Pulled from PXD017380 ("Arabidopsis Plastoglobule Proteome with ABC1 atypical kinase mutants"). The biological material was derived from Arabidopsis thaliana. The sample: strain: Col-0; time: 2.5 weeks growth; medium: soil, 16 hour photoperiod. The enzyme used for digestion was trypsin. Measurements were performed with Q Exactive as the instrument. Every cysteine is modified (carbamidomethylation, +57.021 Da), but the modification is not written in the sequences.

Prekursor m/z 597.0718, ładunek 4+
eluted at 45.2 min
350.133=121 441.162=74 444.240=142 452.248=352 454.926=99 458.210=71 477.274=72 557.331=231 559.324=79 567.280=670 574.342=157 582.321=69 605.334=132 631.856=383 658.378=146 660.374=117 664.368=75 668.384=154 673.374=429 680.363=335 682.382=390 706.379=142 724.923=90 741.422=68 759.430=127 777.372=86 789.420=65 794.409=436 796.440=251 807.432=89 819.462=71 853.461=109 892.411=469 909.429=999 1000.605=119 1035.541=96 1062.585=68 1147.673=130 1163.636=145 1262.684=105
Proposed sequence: SLKDLTTKLFDTIDNLDYAAK [very strong, 99%]
Elemental formula: C107H173N25O36
Calculated mass: 2384.2475 Da
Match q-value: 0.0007
Observed mass: 2384.258 Da
Order not shown by the fragments: S1-D4, K8-L9, Y18-K21
Matched peaks:
350.133  internal-DYA
444.240  b4
452.248  y4
557.331  b5
567.280  y5
574.342  b10++
631.856  b11++
658.378  b6
673.374  b12-H2O++
680.363  y6
682.382  b12++
741.422  b7-H2O
759.430  b7
777.372  y7-NH3
794.409  y7
796.440  b14++
853.461  b15++
892.411  y8-NH3
909.429  y8
1000.605  b9
1147.673  b10
1262.684  b11